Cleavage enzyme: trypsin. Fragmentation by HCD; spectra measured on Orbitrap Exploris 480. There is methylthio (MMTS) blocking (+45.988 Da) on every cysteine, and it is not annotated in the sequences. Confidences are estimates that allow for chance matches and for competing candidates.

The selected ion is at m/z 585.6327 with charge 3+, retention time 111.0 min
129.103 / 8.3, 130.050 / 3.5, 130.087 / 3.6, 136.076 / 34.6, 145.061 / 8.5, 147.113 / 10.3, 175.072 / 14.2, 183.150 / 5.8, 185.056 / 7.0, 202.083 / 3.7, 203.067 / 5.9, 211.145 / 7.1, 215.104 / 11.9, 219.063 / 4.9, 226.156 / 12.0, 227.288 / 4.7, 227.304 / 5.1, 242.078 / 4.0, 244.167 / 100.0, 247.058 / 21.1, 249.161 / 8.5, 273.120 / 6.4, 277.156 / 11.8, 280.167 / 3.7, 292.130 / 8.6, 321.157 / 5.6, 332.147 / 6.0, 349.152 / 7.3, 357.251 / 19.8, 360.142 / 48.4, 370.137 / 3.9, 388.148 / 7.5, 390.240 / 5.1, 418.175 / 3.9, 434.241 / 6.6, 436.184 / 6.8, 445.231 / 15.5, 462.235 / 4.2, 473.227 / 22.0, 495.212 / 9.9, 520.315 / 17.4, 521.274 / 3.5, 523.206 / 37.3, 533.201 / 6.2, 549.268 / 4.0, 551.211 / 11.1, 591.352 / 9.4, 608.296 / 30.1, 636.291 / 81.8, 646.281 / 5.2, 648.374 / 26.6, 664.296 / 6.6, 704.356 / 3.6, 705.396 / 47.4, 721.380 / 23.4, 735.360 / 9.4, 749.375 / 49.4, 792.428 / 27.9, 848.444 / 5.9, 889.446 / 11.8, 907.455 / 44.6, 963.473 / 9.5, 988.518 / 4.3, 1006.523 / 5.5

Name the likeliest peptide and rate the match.
LPCIYLVDSGGAYLPK (almost certain, 99%)

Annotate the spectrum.
129.10 -> y1-H2O, 130.09 -> y1-NH3, 136.08 -> immonium Y, 145.06 -> int(SG), 147.11 -> y1, 175.07 -> int(DS-CO), 183.15 -> a2, 185.06 -> int(DS-H2O), 202.08 -> int(SGG), 203.07 -> int(DS), 211.15 -> b2, 215.10 -> int(VD), 219.06 -> int(PC-CO), 226.16 -> y2-H2O, 244.17 -> y2, 247.06 -> int(PC), 249.16 -> int(IY-CO), 273.12 -> int(SGGA), 277.16 -> int(IY), 292.13 -> int(GAY), 332.15 -> a3, 349.15 -> int(GGAY), 357.25 -> y3, 360.14 -> b3, 390.24 -> int(IYL), 445.23 -> y9-H2O^2, 473.23 -> b4, 520.32 -> y4, 523.21 -> int(PCIY), 591.35 -> y5, 608.30 -> a5, 636.29 -> b5, 648.37 -> y6, 705.40 -> y7, 721.38 -> a6, 735.36 -> int(PCIYLV), 749.38 -> b6, 792.43 -> y8, 848.44 -> b7, 889.45 -> y9-H2O, 907.46 -> y9, 963.47 -> b8, 988.52 -> y10-H2O, 1006.52 -> y10